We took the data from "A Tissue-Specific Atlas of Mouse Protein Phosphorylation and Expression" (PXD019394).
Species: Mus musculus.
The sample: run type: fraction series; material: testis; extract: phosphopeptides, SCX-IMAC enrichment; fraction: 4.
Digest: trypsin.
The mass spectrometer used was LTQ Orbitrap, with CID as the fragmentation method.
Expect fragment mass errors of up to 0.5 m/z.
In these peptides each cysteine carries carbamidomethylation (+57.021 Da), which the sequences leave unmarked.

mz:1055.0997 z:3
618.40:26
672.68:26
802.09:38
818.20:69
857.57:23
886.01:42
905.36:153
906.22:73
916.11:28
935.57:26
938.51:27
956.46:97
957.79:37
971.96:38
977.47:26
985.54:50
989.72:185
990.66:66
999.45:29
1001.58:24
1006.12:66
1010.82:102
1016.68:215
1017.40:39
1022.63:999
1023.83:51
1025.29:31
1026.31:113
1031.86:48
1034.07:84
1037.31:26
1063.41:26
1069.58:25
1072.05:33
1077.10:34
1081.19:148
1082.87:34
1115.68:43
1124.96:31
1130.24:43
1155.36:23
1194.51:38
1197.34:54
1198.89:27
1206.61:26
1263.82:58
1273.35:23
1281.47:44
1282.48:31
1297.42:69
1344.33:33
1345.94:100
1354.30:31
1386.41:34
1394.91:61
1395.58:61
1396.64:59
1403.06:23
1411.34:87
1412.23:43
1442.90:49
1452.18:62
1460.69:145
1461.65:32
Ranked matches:
* LEETEVRS[Phospho]VAS[Phospho]NQSEM[Oxidation]EYSSLQDMPK - 60%
* LEETEVRS[Phospho]VASNQS[Phospho]EM[Oxidation]EYSSLQDMPK - 20%
* LEET[Phospho]EVRSVASNQS[Phospho]EM[Oxidation]EYSSLQDMPK - 5%
The peaks do not settle the modification site.
From protein: Cell cycle and apoptosis regulator protein 2 (Ccar2, Q8VDP4)
Residues: 667-692
Assignments (best match):
  818.20 y7
  905.36 y8
  906.22 y8 isotope
  999.45 b17-H3PO4^2+
  1022.63 parent-H3PO4^3+
  1025.29 b9-H3PO4
  1081.19 b18-H3PO4^2+
  1194.51 b10
  1197.34 y10
  1281.47 y21^2+
  1345.94 y22^2+ or b23-H3PO4^2+
  1394.91 b23^2+
  1411.34 b24-H3PO4^2+